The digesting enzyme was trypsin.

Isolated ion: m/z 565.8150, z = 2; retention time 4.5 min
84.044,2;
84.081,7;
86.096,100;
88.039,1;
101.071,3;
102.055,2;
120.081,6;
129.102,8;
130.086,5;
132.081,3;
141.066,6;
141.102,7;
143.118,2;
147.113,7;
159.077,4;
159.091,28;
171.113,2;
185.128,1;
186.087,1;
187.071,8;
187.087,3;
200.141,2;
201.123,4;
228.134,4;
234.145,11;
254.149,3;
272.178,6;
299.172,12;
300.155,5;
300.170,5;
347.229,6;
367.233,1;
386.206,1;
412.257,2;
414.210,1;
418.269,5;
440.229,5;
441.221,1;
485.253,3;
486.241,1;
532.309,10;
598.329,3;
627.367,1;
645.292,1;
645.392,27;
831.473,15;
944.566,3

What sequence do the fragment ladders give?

With m/z 565.8150 and charge 2+, the precursor has a neutral mass of 1129.615 Da.

y ladder, starting at 19.018 for water plus a proton, read from the C-terminus:
y1 147.113: +128.095 = K
y2 234.145: +87.032 = S
y3 347.229: +113.084 = L/I
y4 418.269: +71.040 = A
y5 532.309: +114.040 = N
y6 645.392: +113.083 = L/I
y7 831.473: +186.081 = W
y8 944.566: +113.093 = L/I
Step from the final y ion to the whole peptide (MH+): 186.06 = tentatively A + D, or E + G, order unknown

Take a proton (1.007) as the start and read the b series from the N-terminus:
b? 187.071: +186.064 = tentatively W, or A + D, or E + G, order unknown
b? 300.155: +113.084 = L/I
b? 486.241: +186.086 = W

Putting the steps together: [gap 186.064]LWLNALSK. This is not a full sequence. L = Leu or Ile.

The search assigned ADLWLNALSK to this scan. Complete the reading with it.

Gap 186.064 -> AD (186.064)
Peptide mass: 1129.613 Da (calculated).

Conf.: secure
Ions assigned: Imm-L/I = 86.096 | Imm-W = 159.091 | y6 = 645.392 | y7 = 831.473 | internal-LNA = 299.172 | y2 = 234.145 | y5 = 532.309 | b2 = 187.071 | y1-H2O = 129.102 | Imm-K-NH3 = 84.081 | y1 = 147.113 | internal-LW-CO = 272.178 | y3 = 347.229 | y4 = 418.269 | y1-NH3 = 130.086 | internal-LW = 300.170 | b3 = 300.155 | a2 = 159.077 | internal-LN = 228.134 | internal-LS = 201.123 | internal-WLNA = 485.253 | y8 = 944.566 | internal-LNAL = 412.257 | internal-LN-CO = 200.141 | internal-NALS = 386.206 | internal-NA = 186.087 | b4 = 486.241 | Imm-D = 88.039 | internal-AL = 185.128 | internal-WLN = 414.210